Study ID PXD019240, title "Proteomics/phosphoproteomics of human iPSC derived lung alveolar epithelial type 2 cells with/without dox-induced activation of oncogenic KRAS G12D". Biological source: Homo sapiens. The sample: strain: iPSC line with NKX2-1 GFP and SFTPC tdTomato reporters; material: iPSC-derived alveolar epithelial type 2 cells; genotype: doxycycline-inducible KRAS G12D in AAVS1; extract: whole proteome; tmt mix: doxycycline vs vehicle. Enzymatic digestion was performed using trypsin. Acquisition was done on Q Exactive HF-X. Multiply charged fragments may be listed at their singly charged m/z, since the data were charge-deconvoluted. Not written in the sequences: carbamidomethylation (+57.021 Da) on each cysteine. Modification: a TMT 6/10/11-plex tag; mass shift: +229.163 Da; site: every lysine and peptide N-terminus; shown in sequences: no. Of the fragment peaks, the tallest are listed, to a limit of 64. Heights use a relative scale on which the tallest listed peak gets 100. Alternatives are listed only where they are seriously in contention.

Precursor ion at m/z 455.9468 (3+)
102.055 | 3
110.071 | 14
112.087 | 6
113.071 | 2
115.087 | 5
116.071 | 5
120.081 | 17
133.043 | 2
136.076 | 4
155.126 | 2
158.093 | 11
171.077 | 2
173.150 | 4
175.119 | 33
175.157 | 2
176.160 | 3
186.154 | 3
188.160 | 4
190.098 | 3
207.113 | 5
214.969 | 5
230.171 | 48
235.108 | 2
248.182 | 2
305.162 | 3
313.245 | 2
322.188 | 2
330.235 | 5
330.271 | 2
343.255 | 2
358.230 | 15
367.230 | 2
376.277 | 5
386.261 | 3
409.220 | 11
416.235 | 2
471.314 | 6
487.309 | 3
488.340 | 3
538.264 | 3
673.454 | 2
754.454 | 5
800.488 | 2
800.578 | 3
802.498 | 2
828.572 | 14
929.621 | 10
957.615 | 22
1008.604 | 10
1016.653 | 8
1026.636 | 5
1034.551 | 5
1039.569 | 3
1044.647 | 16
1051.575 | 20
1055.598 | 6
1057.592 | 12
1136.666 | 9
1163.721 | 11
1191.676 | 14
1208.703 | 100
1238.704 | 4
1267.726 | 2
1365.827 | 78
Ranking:
  QLKESFR: 0.99
Modifications: only the fixed ones; Molecular formula: C56[13C]8H106N14[15N]2O16; Precursor error: +0.3 ppm; Share of listed intensity explained: 53%; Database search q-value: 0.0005; Protein match: Protein KRI1 homolog (KRI1, Q8N9T8); Residues: 159-165; Precursor neutral mass: 1364.819 Da
Peaks accounted for: 102.06 imm(E) | 112.09 imm(R-NH3) | 120.08 imm(F) | 158.09 y1-NH3+ | 175.12 y1+ | 230.17 whole tag | 305.16 y2-NH3+ | 322.19 y2+ | 330.24 a1+ | 358.23 b1+ | 409.22 y3+ | 471.31 b2+ | 538.26 y4+ | 800.58 a3+ | 828.57 b3+ | 929.62 a4+ | 957.62 b4+ | 1008.60 y6+ | 1016.65 a5+ | 1026.64 b5-H2O+ | 1044.65 b5+ | 1365.83 precursor+